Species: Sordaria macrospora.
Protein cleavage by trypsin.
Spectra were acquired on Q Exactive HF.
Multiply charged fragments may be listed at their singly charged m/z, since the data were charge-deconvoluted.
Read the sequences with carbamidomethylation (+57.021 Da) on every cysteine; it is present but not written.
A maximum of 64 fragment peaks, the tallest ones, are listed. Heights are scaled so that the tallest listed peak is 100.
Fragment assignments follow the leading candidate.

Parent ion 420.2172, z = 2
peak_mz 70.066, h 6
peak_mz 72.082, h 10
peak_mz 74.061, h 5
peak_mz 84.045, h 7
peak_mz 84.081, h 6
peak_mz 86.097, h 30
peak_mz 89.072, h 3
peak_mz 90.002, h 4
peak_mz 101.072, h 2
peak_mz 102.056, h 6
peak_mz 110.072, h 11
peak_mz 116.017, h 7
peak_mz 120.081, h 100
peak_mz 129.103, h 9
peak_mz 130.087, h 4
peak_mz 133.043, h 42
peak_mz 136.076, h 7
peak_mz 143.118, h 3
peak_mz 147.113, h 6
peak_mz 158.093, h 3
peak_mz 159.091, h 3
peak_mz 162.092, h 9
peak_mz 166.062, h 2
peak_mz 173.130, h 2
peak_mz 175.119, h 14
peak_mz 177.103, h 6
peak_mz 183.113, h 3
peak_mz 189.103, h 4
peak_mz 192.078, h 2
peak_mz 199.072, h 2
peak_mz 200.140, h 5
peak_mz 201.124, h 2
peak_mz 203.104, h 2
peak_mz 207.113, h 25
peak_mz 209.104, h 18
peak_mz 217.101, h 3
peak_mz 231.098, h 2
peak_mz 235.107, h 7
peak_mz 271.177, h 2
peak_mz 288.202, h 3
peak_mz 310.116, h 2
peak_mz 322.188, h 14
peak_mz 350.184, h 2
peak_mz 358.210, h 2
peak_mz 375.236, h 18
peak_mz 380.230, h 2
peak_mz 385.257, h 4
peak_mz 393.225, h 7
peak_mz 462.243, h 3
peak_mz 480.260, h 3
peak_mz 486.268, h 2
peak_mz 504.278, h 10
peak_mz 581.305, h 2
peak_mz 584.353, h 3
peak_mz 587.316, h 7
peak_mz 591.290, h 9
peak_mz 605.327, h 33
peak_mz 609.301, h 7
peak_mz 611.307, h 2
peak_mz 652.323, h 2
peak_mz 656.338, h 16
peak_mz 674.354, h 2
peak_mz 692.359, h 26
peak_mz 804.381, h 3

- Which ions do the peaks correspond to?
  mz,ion
74.061,immonium T
84.045,immonium E-H2O
86.097,immonium L/I
102.056,immonium E
120.081,immonium F
158.093,y1-NH3
173.130,SL-CO internal
175.119,y1
183.113,SL-H2O internal
201.124,SL internal
203.104,TE-CO internal
207.113,a2
231.098,TE internal
235.107,b2
271.177,y2-NH3
288.202,y2
358.210,y3-NH3
375.236,y3
486.268,y4-H2O
504.278,y4
587.316,y5-H2O
605.327,y5
674.354,y6-H2O
692.359,y6

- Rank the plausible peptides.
  FSTESLR
Confidence: 99%

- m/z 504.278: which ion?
  That peak, m/z 504.278, is y4: the last 4 residues (ESLR), charge 1+.

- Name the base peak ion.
  Ion: immonium F. m/z: 120.081. Corresponds to the immonium ion of phenylalanine.

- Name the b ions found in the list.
  b2.